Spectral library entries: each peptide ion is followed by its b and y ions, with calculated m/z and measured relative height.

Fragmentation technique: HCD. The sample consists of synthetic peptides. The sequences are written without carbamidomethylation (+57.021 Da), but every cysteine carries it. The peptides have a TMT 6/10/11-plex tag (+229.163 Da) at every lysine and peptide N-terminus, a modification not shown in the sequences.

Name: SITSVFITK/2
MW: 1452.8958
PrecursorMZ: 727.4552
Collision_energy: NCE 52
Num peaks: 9
317.202 100 b_1
376.276 20 y_1
430.286 34 b_2
477.323 16 y_2
531.334 39 b_3
618.366 45 b_4
717.434 9 b_5
737.476 3 y_4
864.503 2 b_6

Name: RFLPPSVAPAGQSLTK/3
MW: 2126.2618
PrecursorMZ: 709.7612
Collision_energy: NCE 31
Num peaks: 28
372.242 4 b_4^2+
376.276 20 y_1
464.284 16 b_6^2+
477.323 40 y_2
513.819 40 b_7^2+
515.808 64 y_8^2+
549.337 100 b_8^2+
551.327 16 y_9^2+
590.407 24 y_3
597.863 8 b_9^2+
633.382 24 b_10^2+
646.424 16 b_3
661.893 12 b_11^2+
677.440 48 y_4
725.922 24 b_12^2+
741.430 16 y_13^2+
769.438 16 b_13^2+
805.498 12 y_5
825.980 8 b_14^2+
862.520 32 y_6
876.504 8 b_15^2+
927.561 8 b_6
933.557 16 y_7
1026.630 20 b_7
1030.609 60 y_8
1097.667 64 b_8
1101.646 8 y_9
1265.757 4 b_10

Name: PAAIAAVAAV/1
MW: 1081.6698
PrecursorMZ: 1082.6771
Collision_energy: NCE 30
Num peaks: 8
398.260 18 b_2
469.297 52 b_3
582.381 61 b_4
653.418 65 b_5
724.456 100 b_6
823.524 76 b_7
894.561 52 b_8
965.598 24 b_9

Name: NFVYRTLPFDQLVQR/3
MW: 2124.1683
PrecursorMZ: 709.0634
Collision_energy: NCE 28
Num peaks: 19
175.119 13 y_1
344.213 2 b_1
402.246 2 y_3
455.261 12 b_5^2+
491.282 3 b_2
501.772 6 y_8^2+
505.785 4 b_6^2+
558.314 2 y_9^2+
562.327 11 b_7^2+
590.350 4 b_3
643.389 41 y_5
684.387 2 b_9^2+
741.901 100 b_10^2+
805.930 8 b_11^2+
862.472 12 b_12^2+
891.489 4 y_14^2+
912.006 8 b_13^2+
976.036 6 b_14^2+
1002.537 10 y_8

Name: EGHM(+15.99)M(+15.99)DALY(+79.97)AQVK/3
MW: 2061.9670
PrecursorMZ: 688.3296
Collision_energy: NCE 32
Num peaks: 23
277.150 3 b_3^2+
350.668 14 b_4^2+
359.213 5 b_1
376.276 81 y_1
424.186 9 b_5^2+
475.344 52 y_2
481.699 53 b_6^2+
515.780 5 y_6^2+
517.218 100 b_7^2+
553.293 17 b_3
573.760 41 b_8^2+
603.403 40 y_3
674.440 75 y_4
682.330 19 y_9^2+
695.275 45 b_9^2+
730.793 13 b_10^2+
794.822 7 b_11^2+
917.469 50 y_5
962.391 4 b_6
1030.554 21 y_6
1033.428 6 b_7
1101.591 7 y_7
1146.512 4 b_8

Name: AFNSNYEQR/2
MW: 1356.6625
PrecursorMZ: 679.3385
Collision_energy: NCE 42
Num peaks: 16
175.119 83 y_1
301.207 66 b_1
303.178 100 y_2
355.167 3 y_5^2+
432.220 9 y_3
448.276 40 b_2
562.319 49 b_3
595.283 11 y_4
649.351 37 b_4
709.326 8 y_5
763.394 84 b_5
796.358 13 y_6
910.401 14 y_7
926.457 17 b_6
1055.500 13 b_7
1057.470 19 y_8

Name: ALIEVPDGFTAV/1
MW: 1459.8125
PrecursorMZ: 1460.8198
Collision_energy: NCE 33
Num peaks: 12
301.207 11 b_1
414.291 24 b_2
527.375 23 b_3
656.418 100 b_4
706.341 9 y_7
755.486 53 b_5
805.409 2 y_8
967.566 8 b_7
1024.588 2 b_8
1171.656 2 b_9
1272.704 2 b_10
1343.741 1 b_11

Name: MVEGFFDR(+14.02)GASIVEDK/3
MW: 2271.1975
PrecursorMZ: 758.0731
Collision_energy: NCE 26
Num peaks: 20
361.211 21 b_1
376.276 100 y_1
460.279 12 b_2
491.303 22 y_2
589.322 23 b_3
609.356 95 y_9^2+
613.315 19 b_8^2+
620.345 19 y_3
666.870 5 y_10^2+
677.345 8 b_10^2+
719.414 35 y_4
777.403 17 b_12^2+
826.937 10 b_13^2+
842.449 36 y_13^2+
891.458 24 b_14^2+
906.970 19 y_14^2+
948.972 97 b_15^2+
956.504 22 y_15^2+
1047.588 14 y_8
1055.507 28 b_7

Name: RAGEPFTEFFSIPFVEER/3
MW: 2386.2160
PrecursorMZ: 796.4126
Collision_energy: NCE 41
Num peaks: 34
175.119 46 y_1
193.639 2 b_1^2+
257.669 4 b_3^2+
304.162 49 y_2
322.190 29 b_4^2+
370.716 33 b_5^2+
386.271 7 b_1
388.701 6 y_6^2+
433.204 8 y_3
444.250 23 b_6^2+
445.243 5 y_7^2+
457.308 1 b_2
494.774 28 b_7^2+
514.330 4 b_3
532.273 17 y_4
559.296 100 b_8^2+
632.830 35 b_9^2+
643.372 24 b_4
679.341 19 y_5
706.364 8 b_10^2+
740.425 1 b_5
749.880 5 b_11^2+
776.394 84 y_6
887.494 5 b_6
889.478 9 y_7
976.510 21 y_8
988.541 4 b_7
1117.584 17 b_8
1123.578 11 y_9
1264.652 4 b_9
1270.647 5 y_10
1399.689 2 y_11
1498.753 1 b_11
1500.737 1 y_12

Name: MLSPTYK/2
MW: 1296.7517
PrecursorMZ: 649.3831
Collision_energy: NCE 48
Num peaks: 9
361.211 100 b_1
376.276 33 y_1
474.295 35 b_2
539.339 21 y_2
561.327 24 b_3
737.440 16 y_4
759.427 2 b_5
824.472 6 y_5
937.556 1 y_6

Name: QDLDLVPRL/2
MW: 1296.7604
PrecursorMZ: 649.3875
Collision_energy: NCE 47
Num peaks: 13
288.203 3 y_2
358.229 20 b_1
385.256 28 y_3
473.256 49 b_2
484.324 50 y_4
586.340 9 b_3
597.408 28 y_5
701.367 100 b_4
712.435 12 y_6
814.451 15 b_5
825.519 7 y_7
913.519 2 b_6
940.546 1 y_8

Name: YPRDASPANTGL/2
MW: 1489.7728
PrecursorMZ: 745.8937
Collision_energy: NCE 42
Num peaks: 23
132.102 21 y_1
189.123 27 y_2
290.171 10 y_3
393.234 81 b_1
404.214 2 y_4
460.245 30 b_6^2+
490.286 3 b_2
508.772 18 b_7^2+
544.290 37 b_8^2+
572.304 17 y_6
601.312 100 b_9^2+
646.387 7 b_3
651.836 13 b_10^2+
659.336 2 y_7
680.346 12 b_11^2+
761.414 18 b_4
832.451 6 b_5
919.484 20 b_6
1001.501 3 y_10
1016.536 9 b_7
1087.573 17 b_8
1098.554 33 y_11
1201.616 24 b_9